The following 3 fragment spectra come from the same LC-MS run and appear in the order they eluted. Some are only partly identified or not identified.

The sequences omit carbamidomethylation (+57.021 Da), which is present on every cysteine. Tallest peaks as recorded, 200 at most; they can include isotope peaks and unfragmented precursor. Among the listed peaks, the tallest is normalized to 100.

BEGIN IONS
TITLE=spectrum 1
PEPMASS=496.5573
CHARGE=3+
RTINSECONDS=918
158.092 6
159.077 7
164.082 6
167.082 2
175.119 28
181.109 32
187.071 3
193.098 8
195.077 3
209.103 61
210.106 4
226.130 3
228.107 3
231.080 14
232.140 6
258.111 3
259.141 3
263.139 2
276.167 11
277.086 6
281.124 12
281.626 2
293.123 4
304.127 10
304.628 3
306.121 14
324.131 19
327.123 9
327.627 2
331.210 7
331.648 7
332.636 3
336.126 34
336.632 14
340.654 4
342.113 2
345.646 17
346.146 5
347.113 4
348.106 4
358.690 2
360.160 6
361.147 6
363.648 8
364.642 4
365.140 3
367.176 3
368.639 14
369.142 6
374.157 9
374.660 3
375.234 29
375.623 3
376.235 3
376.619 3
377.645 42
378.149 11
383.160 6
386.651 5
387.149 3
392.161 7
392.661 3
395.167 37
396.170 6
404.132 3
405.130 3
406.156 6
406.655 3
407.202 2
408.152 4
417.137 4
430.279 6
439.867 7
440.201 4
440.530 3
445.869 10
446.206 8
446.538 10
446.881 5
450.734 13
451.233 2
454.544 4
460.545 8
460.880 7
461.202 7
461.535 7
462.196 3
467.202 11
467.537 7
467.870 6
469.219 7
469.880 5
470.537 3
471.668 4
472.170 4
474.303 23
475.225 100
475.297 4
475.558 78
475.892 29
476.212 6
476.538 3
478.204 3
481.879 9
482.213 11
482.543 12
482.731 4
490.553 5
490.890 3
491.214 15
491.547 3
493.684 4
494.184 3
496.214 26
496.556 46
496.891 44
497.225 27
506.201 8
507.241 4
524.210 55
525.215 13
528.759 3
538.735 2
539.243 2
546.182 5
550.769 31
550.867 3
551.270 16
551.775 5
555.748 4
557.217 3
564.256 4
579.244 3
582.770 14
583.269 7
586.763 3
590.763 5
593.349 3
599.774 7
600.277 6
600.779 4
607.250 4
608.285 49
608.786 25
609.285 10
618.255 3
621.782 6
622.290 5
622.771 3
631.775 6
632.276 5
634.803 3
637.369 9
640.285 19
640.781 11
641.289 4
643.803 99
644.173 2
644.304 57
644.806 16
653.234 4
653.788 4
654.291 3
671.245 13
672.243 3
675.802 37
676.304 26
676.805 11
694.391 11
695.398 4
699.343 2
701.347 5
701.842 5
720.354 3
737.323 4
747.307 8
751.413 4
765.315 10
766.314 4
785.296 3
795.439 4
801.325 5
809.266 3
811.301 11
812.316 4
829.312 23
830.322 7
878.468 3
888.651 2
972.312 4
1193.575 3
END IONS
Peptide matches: unidentified

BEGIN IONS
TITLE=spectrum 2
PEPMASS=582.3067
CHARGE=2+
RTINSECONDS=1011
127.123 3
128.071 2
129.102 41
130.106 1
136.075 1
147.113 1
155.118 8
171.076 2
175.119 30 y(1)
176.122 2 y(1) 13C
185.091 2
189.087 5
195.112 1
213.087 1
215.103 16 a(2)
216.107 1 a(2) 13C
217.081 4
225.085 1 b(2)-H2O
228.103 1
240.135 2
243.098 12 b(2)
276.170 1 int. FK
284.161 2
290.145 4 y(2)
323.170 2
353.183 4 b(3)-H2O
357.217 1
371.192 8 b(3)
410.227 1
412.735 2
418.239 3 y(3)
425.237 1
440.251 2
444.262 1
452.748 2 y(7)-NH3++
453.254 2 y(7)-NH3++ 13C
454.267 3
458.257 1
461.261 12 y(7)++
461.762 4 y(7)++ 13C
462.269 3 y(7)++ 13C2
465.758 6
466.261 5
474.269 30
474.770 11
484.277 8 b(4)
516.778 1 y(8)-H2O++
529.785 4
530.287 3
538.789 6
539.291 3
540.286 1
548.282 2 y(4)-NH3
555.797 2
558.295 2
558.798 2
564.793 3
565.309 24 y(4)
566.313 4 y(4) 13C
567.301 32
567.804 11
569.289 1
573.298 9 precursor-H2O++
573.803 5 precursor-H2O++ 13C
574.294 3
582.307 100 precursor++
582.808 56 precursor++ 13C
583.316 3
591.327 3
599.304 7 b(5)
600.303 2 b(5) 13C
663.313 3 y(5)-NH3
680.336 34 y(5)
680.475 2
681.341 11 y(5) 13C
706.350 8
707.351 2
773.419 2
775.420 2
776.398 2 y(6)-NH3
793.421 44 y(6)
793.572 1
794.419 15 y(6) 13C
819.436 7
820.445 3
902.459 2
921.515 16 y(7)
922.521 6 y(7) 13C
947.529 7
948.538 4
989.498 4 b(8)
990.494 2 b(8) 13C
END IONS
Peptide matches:
* (+26.02)-SEKLDFKDR (60%)
* another sequence or form (40%)

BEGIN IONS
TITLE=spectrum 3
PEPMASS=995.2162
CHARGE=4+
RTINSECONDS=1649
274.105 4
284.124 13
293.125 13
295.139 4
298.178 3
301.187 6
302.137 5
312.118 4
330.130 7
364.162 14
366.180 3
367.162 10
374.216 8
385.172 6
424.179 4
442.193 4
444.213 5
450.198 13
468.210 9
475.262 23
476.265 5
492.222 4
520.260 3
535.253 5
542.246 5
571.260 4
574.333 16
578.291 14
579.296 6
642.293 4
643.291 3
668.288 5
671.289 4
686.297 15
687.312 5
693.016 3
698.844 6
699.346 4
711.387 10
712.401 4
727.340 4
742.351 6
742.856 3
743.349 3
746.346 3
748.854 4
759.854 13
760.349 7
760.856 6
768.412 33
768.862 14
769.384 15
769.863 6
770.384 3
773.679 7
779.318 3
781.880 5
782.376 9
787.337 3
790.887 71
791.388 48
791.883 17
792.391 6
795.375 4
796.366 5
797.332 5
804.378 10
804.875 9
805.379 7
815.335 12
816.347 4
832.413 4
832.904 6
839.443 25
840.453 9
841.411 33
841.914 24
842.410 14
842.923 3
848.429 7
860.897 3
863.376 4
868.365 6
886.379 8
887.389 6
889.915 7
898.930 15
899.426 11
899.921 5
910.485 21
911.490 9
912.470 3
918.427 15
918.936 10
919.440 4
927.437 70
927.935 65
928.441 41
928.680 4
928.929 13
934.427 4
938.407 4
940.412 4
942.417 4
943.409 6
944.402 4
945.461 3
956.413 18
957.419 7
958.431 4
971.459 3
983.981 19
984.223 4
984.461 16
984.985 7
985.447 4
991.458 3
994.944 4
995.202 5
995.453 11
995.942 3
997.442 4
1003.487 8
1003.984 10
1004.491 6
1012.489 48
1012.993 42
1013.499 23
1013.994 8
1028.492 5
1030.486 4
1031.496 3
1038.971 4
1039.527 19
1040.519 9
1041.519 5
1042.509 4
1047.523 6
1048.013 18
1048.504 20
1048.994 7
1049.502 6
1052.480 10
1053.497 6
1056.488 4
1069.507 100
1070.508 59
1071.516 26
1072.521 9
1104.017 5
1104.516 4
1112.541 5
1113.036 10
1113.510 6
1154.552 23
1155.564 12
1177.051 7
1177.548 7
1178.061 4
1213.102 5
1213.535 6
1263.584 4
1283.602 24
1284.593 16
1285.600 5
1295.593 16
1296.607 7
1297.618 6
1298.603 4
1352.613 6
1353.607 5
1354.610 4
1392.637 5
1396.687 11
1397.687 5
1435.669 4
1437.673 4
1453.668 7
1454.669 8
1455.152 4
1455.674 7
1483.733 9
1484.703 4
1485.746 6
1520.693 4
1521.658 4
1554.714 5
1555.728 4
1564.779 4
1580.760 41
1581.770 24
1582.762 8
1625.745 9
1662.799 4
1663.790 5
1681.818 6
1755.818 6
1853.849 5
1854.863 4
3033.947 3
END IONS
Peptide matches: no peptide assigned

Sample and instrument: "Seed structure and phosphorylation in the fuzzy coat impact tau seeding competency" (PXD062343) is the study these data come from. Species sampled: Homo sapiens. Sample conditions: treatment: SAPK4 (MAPK13) kinase. Proteins were digested with trypsin. Mass spectrometer Orbitrap Exploris 480, fragmentation HCD.